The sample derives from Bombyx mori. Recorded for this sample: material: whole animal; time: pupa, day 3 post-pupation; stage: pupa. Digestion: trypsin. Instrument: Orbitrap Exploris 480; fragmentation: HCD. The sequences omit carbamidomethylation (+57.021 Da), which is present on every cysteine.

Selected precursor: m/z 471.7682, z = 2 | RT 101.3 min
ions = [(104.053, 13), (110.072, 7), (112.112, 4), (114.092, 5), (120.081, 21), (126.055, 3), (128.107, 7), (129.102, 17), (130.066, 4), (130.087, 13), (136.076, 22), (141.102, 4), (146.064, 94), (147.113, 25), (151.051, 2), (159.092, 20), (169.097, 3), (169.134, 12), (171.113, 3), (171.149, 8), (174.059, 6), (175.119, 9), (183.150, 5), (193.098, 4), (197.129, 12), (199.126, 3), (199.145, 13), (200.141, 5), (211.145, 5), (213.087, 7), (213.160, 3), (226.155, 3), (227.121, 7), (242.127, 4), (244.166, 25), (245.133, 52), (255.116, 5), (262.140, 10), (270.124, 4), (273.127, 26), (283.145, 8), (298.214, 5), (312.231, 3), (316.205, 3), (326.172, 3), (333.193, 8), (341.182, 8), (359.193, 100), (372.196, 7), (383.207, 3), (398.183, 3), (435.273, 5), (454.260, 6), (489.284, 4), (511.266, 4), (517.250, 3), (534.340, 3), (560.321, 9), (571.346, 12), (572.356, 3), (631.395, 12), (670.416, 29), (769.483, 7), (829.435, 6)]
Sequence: (ac)-MVVVLPDK
Match probability: 85%
Other possibilities: another sequence or form, 15%
Modifications: acetylation on the N-terminus | Molecular formula: C43H75N9O12S | Error: -4.0 ppm | Backbone bonds with an ion: 6 of 7 | Measured neutral mass: 941.522 Da
Peak assignments:
* 104.053 = imm M
* 129.102 = y1-H2O
* 130.087 = y1-NH3
* 146.064 = a1
* 147.113 = y1
* 171.149 = int(VV-CO)
* 174.059 = b1
* 183.150 = int(LP-CO)
* 199.145 = int(VV)
* 211.145 = int(LP)
* 213.087 = int(PD)
* 213.160 = int(VL)
* 245.133 = a2
* 255.116 = b2-H2O
* 262.140 = y2
* 273.127 = b2
* 298.214 = int(VVV)
* 312.231 = int(VVL)
* 326.172 = int(LPD)
* 341.182 = y3-H2O
* 359.193 = y3
* 372.196 = b3
* 571.346 = y5
* 670.416 = y6
* 769.483 = y7